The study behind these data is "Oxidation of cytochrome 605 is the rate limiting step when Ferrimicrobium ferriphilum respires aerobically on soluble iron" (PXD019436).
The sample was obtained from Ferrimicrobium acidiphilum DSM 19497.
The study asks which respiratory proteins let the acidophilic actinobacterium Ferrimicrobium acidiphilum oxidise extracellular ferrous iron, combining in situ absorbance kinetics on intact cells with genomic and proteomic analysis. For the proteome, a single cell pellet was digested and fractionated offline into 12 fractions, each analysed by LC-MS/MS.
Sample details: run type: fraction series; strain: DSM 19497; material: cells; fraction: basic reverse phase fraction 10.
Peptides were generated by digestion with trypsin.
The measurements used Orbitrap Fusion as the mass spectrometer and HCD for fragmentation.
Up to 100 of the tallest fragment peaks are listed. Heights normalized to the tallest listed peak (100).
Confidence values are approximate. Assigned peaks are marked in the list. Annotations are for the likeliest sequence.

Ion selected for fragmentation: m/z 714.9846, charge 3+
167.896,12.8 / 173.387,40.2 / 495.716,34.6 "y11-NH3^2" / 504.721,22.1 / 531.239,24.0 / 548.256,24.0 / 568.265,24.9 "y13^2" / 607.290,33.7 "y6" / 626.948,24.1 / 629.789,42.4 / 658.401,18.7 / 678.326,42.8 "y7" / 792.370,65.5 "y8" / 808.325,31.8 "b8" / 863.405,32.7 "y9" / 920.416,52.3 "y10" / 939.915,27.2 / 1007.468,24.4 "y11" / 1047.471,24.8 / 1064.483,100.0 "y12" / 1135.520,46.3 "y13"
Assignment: MAGGVMTC(+57.02)VTAGSGANAC(+57.02)GSGVK [90%]
PTMs: carbamidomethylation on C8 and carbamidomethylation on C18 | Calculated mass: 2141.9326 Da | Precursor mass error: -0.3 ppm | Bonds covered: 9 of 22 | Source protein: Oligopeptide-binding protein AppA (appA1, A0A0D8FR19) | Residues: 422-444 | Species: Ferrimicrobium acidiphilum | Precursor neutral mass: 2141.932 Da | Order not fixed by the main ion series: M1-C8, V9-T10, C18-K23